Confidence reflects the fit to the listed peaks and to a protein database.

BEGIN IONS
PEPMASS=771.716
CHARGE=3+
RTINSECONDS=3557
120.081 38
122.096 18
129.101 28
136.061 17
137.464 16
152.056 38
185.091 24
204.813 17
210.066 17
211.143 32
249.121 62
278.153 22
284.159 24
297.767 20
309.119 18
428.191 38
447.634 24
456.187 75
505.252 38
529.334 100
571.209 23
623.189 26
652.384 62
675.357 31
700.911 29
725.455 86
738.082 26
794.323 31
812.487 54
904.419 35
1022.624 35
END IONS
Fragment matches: 529.334 is y5; 725.455 is y7; 456.187 is b4-H3PO4; 652.384 is y13++; 812.487 is y8; 120.081 is F immonium; 1022.624 is y10; 211.143 is int PL; 700.911 is y14++; 129.101 is y1-H2O; 284.159 is int SPV; 185.091 is int PS; 309.119 is b3-H3PO4
Putative IDs: {"[Gln->pyro-Glu]-QQS[Phospho]FC[Carbamidomethyl]AKPPPSPLSPVPSVVK": "85%", "anything else": "15%"}
PTMs: cyclisation to pyroglutamate on the N-terminus, phosphorylation on S3 and carbamidomethylation on C5 | Molecular formula: C102H162N25O32PS | Monoisotopic mass: 2312.1276 Da | Bond coverage: 6 of 20 | Protein: Ras-associated and pleckstrin homology domains-containing protein 1 (RAPH1, Q70E73) | Position in protein: 843-863 | Residues the ladder does not order: Q1-K7, P9-S11, P12-L13, P15-V16, P17-K21

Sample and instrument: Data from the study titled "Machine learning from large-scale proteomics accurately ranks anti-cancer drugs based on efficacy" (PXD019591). The sample originates from Homo sapiens. Sample conditions: material: cancer cell line. Proteins were proteolysed with trypsin. The experiment used Q Exactive Plus as its mass spectrometer.